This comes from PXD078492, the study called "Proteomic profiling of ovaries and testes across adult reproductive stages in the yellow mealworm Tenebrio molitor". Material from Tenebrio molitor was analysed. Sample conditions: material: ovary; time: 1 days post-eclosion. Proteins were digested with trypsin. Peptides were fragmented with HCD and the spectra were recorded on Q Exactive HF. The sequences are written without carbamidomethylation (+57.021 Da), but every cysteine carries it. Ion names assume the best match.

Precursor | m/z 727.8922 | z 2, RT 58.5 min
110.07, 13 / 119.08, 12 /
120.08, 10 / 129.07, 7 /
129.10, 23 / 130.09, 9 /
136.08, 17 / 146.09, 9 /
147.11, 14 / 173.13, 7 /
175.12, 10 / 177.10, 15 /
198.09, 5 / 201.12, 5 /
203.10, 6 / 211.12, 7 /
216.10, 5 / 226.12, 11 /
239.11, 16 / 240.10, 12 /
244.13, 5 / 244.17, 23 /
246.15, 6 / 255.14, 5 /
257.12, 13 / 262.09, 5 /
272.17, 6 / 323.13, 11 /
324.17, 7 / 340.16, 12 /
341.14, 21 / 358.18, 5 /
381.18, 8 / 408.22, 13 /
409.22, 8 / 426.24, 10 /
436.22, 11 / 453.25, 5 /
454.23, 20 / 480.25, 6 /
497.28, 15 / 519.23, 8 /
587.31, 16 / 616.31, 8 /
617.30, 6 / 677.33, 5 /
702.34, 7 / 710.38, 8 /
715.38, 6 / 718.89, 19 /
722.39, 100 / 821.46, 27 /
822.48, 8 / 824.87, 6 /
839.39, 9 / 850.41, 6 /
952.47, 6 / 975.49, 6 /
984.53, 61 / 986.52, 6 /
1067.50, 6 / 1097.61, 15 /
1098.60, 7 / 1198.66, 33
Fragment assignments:
175.12  y1
272.17  y2
497.28  y4
722.39  y6
821.46  y7
984.53  y8
1097.61  y9
1198.66  y10
257.12  b2
255.14  y2-NH3
480.25  y4-NH3
239.11  b2-H2O
240.10  b2-NH3
340.16  b3-H2O
341.14  b3-NH3
453.25  b4-H2O
454.23  b4-NH3
616.31  b5-H2O
715.38  b6-H2O
718.89  prec-H2O++
226.12  PQ internal
136.08  immonium Y
Likeliest peptide: QQTIYVPQPQPR (very high, 99%)
Modified residues: none | Calculated monoisotopic mass: 1453.7678 Da | Explained intensity: 54% | Backbone bonds with an ion: 8 of 11 | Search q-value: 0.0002 | Species: Tenebrio molitor | Measured neutral mass: 1453.770 Da